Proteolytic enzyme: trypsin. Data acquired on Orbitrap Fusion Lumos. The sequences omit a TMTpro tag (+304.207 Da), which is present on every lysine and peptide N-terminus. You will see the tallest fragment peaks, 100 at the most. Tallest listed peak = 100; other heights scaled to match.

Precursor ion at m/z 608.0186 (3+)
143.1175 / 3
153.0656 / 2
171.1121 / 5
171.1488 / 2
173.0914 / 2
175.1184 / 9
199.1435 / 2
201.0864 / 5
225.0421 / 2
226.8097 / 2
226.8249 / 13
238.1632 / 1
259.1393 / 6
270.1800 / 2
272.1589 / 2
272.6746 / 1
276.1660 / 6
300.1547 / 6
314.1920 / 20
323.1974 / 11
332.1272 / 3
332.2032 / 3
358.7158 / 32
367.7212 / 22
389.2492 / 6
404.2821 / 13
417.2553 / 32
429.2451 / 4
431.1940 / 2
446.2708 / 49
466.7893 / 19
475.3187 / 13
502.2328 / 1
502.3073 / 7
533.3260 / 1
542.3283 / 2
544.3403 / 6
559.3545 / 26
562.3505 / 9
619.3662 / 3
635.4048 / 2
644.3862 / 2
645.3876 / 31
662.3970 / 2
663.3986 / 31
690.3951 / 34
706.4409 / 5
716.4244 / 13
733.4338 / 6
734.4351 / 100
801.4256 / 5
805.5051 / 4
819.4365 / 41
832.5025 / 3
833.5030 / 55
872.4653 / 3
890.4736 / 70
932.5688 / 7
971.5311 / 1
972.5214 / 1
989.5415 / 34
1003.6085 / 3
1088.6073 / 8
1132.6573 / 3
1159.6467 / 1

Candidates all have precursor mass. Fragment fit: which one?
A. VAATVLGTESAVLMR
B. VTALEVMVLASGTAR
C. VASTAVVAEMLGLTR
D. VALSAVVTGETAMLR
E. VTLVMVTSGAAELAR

C = VASTAVVAEMLGLTR. Matched b and y ions by option: 3 for A, 2 for B, 20 for C, 3 for D and 2 for E.

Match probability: 99%
Fragment assignments:
mz,ion
143.1175,internal AV-CO
171.1121,internal AV
171.1488,internal VV-CO
173.0914,internal TA
175.1184,y1
199.1435,internal VV
201.0864,internal AE
259.1393,y2-NH3
270.1800,internal AVV
272.1589,internal TAV
276.1660,y2
300.1547,internal VAE
332.1272,internal AEM
389.2492,y3
404.2821,b1
429.2451,y4-NH3
431.1940,internal VAEM
446.2708,y4
475.3187,b2
542.3283,y5-NH3
544.3403,b3-H2O
559.3545,y5
562.3505,b3
635.4048,a4
645.3876,b4-H2O
663.3986,b4
690.3951,y6
706.4409,a5
716.4244,b5-H2O
734.4351,b5
801.4256,y7-H2O
805.5051,a6
819.4365,y7
833.5030,b6
872.4653,y8-H2O
890.4736,y8
932.5688,b7
971.5311,y9-H2O
972.5214,y9-NH3
989.5415,y9
1003.6085,b8
1088.6073,y10
1132.6573,b9
1159.6467,y11